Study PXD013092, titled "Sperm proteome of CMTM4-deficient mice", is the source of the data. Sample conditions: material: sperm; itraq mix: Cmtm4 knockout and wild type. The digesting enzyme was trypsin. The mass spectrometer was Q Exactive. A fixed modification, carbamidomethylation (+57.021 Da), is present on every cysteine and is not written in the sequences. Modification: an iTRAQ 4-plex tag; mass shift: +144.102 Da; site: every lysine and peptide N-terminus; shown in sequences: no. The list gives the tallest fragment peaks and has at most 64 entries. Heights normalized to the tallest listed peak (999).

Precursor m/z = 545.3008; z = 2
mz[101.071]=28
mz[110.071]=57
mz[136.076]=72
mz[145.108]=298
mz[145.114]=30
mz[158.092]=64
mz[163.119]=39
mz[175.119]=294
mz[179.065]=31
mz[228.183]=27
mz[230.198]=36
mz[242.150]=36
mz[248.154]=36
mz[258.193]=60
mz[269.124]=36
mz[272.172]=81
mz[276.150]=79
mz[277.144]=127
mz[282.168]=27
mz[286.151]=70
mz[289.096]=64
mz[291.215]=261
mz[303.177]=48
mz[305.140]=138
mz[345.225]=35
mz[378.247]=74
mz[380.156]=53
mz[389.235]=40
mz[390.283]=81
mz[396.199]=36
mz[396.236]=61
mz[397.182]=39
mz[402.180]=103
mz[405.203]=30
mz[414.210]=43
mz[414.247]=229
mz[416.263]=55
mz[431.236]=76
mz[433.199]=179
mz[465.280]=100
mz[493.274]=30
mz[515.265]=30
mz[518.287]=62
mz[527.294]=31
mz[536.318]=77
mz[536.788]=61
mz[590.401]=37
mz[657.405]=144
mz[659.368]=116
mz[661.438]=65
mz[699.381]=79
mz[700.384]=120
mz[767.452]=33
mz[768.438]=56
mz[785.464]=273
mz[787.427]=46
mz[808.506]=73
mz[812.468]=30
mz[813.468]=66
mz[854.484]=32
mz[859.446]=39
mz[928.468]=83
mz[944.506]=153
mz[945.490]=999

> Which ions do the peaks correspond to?
175.119 [y1]; 303.177 [y2]; 431.236 [y3]; 657.405 [y5]; 785.464 [y6]; 305.140 [b1]; 433.199 [b2]; 659.368 [b4]; 787.427 [b5]; 158.092 [y1-NH3]; 286.151 [y2-NH3]; 414.210 [y3-NH3]; 527.294 [y4-NH3]; 768.438 [y6-NH3]; 277.144 [a1]; 405.203 [a2]; 518.287 [a3]; 536.788 [parent-NH3²⁺]; 101.071 [immonium Q]; 145.108 [whole tag]

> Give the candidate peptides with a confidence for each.
CQLLQQR (99%)

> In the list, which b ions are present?
b1, b2, b4 and b5.

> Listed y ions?
y1, y2, y3, y5 and y6.